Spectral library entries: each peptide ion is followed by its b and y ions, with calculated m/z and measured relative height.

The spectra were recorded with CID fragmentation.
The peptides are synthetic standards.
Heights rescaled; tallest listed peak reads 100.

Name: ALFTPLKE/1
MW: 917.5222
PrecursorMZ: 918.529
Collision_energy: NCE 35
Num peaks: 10
276.155 9 y2+
332.197 1 b3+
389.239 3 y3+
433.245 6 b4+
486.292 100 y4+
530.297 6 b5+
587.340 25 y5+
643.381 11 b6+
734.408 16 y6+
771.476 10 b7+

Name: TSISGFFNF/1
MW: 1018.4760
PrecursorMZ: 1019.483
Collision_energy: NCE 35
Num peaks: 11
389.203 2 b4+
427.198 11 y3+
446.225 13 b5+
574.266 15 y4+
593.293 34 b6+
631.287 23 y5+
718.320 100 y6+
740.361 48 b7+
831.404 71 y7+
854.404 97 b8+
918.436 11 y8+

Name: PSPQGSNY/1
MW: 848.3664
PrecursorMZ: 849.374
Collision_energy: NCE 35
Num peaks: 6
410.203 3 b4+
467.225 4 b5+
554.257 4 b6+
665.289 100 y6+
668.300 7 b7+
752.321 4 y7+

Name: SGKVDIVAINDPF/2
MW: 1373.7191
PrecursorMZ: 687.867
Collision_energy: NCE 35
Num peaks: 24
263.139 75 y2+
273.156 4 b3+
372.224 6 b4+
378.166 19 y3+
385.724 4 b8++
442.266 7 b9++
487.251 15 b5+
492.209 40 y4+
499.287 9 b10++
556.801 75 b11++
600.335 50 b6+
605.293 48 y5+
615.840 10 y11++
644.351 11 y12++
676.330 76 y6+
699.404 83 b7+
770.441 56 b8+
775.398 41 y7+
883.525 100 b9+
888.483 7 y8+
997.568 23 b10+
1003.509 7 y9+
1102.578 6 y10+
1112.595 89 b11+